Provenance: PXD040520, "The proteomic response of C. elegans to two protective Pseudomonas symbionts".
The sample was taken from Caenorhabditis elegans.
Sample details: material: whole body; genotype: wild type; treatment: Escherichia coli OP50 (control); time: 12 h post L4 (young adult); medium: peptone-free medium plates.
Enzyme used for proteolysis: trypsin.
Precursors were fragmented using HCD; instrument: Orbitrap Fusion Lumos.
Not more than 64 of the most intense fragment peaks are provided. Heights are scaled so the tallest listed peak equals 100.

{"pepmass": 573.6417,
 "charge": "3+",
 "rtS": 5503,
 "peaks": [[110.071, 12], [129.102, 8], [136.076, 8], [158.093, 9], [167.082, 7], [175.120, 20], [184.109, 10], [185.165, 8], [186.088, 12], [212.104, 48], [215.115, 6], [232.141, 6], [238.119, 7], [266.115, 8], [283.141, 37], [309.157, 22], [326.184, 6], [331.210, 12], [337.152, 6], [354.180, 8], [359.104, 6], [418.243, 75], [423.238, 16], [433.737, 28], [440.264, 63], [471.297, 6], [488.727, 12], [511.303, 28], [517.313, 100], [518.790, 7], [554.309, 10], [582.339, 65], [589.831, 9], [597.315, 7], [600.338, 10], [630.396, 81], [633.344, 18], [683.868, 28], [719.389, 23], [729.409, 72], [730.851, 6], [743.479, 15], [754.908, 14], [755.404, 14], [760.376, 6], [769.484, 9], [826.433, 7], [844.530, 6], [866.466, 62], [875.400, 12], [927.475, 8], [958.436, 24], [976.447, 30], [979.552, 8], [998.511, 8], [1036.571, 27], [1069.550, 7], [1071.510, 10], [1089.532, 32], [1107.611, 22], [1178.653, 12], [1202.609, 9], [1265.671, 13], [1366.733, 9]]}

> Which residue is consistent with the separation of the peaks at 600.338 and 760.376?
Here the gap is 160.038, a match for cysteine (C) with carbamidomethylation with its residue mass of 160.031.

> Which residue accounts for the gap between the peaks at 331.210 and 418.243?
Peak-to-peak difference 87.033; matches serine (S), residue mass 87.032.

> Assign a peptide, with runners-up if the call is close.
KQTLEC[+57.0215]DTLLVSVGR
Certainty: 99%

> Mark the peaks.
175.120 y1, 232.141 y2, 331.210 y3, 418.243 y4, 517.313 y5, 630.396 y6, 743.479 y7, 844.530 y8, 471.297 b4, 600.338 b5, 760.376 b6, 875.400 b7, 976.447 b8, 488.727 b8(2+), 1089.532 b9, 1202.609 b10, 158.093 y1-17, 215.115 y2-17, 958.436 b8-18, 1071.510 b9-18

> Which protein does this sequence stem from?
Dihydrolipoyl dehydrogenase, mitochondrial (dld-1, O17953), residues 286 to 300.